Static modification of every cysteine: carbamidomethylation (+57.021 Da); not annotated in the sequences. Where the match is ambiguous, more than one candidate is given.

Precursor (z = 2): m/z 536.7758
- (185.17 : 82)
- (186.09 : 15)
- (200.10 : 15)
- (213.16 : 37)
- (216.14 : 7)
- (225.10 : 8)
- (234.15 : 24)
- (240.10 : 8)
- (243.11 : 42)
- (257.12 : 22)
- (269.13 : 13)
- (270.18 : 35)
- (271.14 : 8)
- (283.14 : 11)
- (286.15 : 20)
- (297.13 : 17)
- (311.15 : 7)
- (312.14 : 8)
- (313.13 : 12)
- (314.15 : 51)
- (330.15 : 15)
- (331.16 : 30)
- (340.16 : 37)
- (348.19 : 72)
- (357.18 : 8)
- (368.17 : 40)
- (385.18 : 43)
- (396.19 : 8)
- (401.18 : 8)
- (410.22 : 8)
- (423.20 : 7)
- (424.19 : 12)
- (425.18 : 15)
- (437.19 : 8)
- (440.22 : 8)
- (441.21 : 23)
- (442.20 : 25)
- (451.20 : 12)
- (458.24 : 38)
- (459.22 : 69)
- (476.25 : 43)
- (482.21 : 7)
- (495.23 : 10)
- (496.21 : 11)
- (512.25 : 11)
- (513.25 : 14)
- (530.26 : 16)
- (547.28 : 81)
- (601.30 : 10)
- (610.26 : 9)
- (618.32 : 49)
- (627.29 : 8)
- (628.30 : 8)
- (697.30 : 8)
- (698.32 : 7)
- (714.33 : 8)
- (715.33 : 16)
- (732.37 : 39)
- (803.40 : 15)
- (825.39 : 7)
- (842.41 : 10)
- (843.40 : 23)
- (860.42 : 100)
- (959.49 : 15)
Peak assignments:
- 185.17: a2
- 186.09: int AN
- 200.10: int AQ
- 213.16: b2
- 216.14: y2-H2O
- 234.15: y2
- 243.11: int QN
- 257.12: int ANA
- 270.18: b3
- 314.15: int AQN
- 331.16: y3-NH3
- 348.19: y3
- 385.18: int NAAQ
- 458.24: y4-H2O
- 459.22: y4-NH3
- 476.25: y4
- 530.26: y5-NH3
- 547.28: y5
- 601.30: y6-NH3
- 618.32: y6
- 715.33: y7-NH3
- 732.37: y7
- 803.40: y8
- 842.41: y9-H2O
- 843.40: y9-NH3
- 860.42: y9
- 959.49: y10
Best match: IVGANAAQNSK
Estimated confidence: very high, 99%
Chemical formula: C44H77N15O16 | Calculated monoisotopic mass: 1071.5673 Da | Precursor mass error: -28.2 ppm | Bonds covered: 9 of 10 | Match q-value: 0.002 | Protein: Glycerol-3-phosphate dehydrogenase [NAD(+)] (GPD1, A0A671W6R1) | Residues the ladder does not order: S10-K11

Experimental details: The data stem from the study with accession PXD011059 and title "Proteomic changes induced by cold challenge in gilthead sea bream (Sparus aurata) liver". This sample is of Sparus aurata origin. Sample details: material: liver (pool of three fish); time: t1 (end of 4-week cooling to 11 °C); medium: experimental feed formulation; setting: recirculating aquaculture system tanks; extract: urea/thiourea/CHAPS protein extract, filter-aided tryptic digest. The protease here was trypsin. Note that the instrument was Q-Tof Ultima.